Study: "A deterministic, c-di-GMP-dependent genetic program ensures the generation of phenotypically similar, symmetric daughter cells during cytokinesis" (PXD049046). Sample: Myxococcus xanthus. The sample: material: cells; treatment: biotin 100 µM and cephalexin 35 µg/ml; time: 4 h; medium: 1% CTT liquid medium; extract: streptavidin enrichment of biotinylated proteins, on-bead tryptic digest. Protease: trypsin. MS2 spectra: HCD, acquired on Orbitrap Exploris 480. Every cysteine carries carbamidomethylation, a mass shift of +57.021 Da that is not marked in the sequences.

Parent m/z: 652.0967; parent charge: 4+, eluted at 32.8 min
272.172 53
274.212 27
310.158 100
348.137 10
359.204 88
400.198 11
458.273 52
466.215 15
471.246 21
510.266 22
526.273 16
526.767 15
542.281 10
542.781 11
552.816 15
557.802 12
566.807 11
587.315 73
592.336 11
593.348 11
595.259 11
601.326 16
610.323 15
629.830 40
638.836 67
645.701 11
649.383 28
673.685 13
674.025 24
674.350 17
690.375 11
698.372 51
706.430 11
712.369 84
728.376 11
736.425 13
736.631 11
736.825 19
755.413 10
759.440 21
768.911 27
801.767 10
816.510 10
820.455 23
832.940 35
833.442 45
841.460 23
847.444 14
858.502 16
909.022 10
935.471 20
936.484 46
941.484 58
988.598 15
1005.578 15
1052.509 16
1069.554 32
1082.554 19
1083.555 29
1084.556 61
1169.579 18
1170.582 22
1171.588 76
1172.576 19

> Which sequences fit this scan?
EIIRHPGESISGFIQK(bio)EVSPR
Est. probability: 0.90

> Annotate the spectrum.
272.172 (y2), 359.204 (y3), 458.273 (y4), 471.246 (y6²⁺), 510.266 (b9²⁺), 526.273 (y7-H2O²⁺), 526.767 (y7-NH3²⁺), 557.802 (b10-H2O²⁺), 566.807 (b10²⁺), 587.315 (y5), 610.323 (b11²⁺), 629.830 (b12-H2O²⁺), 638.836 (b12²⁺), 649.383 (b5), 673.685 (b16³⁺), 674.025 (b16³⁺ isotope), 712.369 (b13²⁺), 728.376 (y11-H2O²⁺), 768.911 (b14²⁺), 832.940 (b15²⁺), 833.442 (b15²⁺ isotope), 941.484 (y6), 1052.509 (y7-NH3), 1069.554 (y7)

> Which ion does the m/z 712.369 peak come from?
The ion b13²⁺ gives the peak at m/z 712.369; it corresponds to the first 13 residues (EIIRHPGESISGF), charge 2+.

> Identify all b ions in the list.
b5, b9, b10, b11, b12, b13, b14, b15 and b16.